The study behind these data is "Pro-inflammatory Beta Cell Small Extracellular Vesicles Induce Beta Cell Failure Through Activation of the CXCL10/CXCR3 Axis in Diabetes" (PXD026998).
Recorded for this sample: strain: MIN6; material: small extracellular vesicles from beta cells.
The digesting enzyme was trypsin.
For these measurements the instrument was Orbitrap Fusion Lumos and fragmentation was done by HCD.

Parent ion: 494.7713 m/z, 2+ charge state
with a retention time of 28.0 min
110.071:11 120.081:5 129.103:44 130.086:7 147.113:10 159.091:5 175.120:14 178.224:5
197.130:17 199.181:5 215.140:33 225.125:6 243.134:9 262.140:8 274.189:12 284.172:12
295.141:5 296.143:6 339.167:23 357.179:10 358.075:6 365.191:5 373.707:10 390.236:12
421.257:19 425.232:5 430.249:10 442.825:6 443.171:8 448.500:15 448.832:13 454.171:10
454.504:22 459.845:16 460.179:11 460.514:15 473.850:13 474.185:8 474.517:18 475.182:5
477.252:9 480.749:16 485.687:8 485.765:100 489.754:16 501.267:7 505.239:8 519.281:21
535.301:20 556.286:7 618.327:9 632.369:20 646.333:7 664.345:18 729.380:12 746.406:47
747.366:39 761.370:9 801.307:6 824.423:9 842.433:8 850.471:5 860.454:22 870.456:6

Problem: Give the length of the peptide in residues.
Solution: 8 residues.

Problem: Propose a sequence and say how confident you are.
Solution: ELNLEKDK
Est. probability: 0.99

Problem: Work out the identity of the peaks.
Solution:
147.113	y1
262.140	y2
390.236	y3
519.281	y4
632.369	y5
746.406	y6
373.707	y6++
430.249	y7++
243.134	b2
357.179	b3
842.433	b7
129.103	y1-H2O
130.086	y1-NH3
501.267	y4-H2O
729.380	y6-NH3
365.191	y6-NH3++
225.125	b2-H2O
339.167	b3-H2O
824.423	b7-H2O
215.140	a2
485.765	precursor-H2O++

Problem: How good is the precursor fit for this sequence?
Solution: The calculated m/z equals 494.7691; accordingly, the error equals +4.4 ppm.

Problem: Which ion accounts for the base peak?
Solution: That peak, m/z 485.765, is precursor-H2O++: the whole peptide after loss of water.